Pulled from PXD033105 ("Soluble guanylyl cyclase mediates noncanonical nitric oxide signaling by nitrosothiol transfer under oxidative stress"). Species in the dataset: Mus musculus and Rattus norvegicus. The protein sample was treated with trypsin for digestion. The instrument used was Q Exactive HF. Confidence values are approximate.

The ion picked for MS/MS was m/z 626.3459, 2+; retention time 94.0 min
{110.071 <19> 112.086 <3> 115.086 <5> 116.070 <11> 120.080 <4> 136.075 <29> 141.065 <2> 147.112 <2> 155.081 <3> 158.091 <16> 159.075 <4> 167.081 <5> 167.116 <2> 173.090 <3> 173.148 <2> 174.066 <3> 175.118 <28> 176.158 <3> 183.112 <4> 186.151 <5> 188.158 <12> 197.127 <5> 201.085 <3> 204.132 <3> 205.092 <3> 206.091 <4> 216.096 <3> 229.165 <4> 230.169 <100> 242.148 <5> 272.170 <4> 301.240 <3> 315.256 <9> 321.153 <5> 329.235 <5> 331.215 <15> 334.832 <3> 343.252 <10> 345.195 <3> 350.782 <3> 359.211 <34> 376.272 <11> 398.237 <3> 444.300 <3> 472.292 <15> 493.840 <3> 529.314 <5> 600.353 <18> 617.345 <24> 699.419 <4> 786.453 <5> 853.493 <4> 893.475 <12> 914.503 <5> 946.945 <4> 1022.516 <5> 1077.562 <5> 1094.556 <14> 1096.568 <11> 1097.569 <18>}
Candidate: (+229.16)-EIQVSQYR (confidence 0.99)
Mods: a TMT 6/10/11-plex tag on the N-terminus; Calculated monoisotopic mass: 1250.6822 Da; Error: -3.9 ppm; Intensity explained: 58%; Measured neutral mass: 1250.677 Da; Stretches of unproven order: none
Peak labels: 175.118 is y1; 893.475 is y7; 359.211 is b1; 472.292 is b2; 600.353 is b3; 699.419 is b4; 786.453 is b5; 914.503 is b6; 1077.562 is b7; 158.091 is y1-17; 321.153 is y2-17; 331.215 is a1; 444.300 is a2; 617.345 is precursor-18(2+); 112.086 is R-17 immonium; 136.075 is Y immonium; 230.169 is whole tag